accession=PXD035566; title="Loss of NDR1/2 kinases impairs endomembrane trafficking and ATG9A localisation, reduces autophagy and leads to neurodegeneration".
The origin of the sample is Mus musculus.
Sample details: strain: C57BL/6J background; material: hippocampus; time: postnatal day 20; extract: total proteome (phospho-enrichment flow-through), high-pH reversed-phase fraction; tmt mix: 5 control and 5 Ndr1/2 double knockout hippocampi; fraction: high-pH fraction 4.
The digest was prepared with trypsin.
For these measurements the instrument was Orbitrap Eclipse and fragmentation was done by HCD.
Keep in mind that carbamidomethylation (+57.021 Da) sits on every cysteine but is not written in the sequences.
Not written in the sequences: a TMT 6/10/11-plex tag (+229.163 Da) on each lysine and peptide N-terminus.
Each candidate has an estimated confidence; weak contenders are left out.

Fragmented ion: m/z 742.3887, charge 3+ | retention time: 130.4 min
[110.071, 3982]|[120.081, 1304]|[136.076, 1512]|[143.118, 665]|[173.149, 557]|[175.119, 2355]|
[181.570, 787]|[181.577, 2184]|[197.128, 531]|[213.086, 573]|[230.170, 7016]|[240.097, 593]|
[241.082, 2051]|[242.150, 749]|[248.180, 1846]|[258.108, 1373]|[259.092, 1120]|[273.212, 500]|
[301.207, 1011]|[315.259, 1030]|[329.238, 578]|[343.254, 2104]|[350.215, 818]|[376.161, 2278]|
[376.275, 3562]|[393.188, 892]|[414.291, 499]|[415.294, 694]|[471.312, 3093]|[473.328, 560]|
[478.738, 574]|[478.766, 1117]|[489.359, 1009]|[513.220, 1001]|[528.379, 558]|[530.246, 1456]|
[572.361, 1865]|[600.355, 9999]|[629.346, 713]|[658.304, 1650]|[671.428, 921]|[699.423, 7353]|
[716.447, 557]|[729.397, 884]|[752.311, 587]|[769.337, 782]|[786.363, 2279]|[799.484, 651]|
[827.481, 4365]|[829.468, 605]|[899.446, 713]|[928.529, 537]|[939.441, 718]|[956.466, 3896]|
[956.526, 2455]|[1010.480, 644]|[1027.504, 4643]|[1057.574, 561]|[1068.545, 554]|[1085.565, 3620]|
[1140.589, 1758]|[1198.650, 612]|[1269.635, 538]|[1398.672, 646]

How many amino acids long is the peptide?
16 residues.

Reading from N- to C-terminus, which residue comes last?
Arginine (R)

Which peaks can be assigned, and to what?
110.071: imm H, 175.119: y1, 230.170: intact tag, 240.097: internal QE-18, 241.082: internal EE-18, 242.150: internal LQ, 258.108: internal QE, 259.092: internal EE, 315.259: a1, 343.254: b1, 376.161: y2-17, 393.188: y2, 471.312: b2, 478.738: y7^2, 513.220: y3-17, 530.246: y3, 572.361: a3, 600.355: b3, 658.304: y4, 671.428: a4, 699.423: b4, 769.337: y5-17, 786.363: y5, 799.484: a5, 827.481: b5, 899.446: y6, 928.529: a6, 939.441: y7-17, 956.466: y7, 956.526: b6, 1010.480: y8-17, 1027.504: y8, 1057.574: a7, 1068.545: b7-17, 1085.565: b7, 1140.589: y9, 1198.650: b8, 1269.635: y10, 1398.672: y11

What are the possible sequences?
LQEVQEELAGLQQHW(diox)R
Confidence in the match: highly likely
Alternatives: nothing close

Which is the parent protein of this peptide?
CAP-Gly domain-containing linker protein 2 (Clip2, Q9Z0H8), residues 690 to 705 (not unique: other genes encoding it, 1).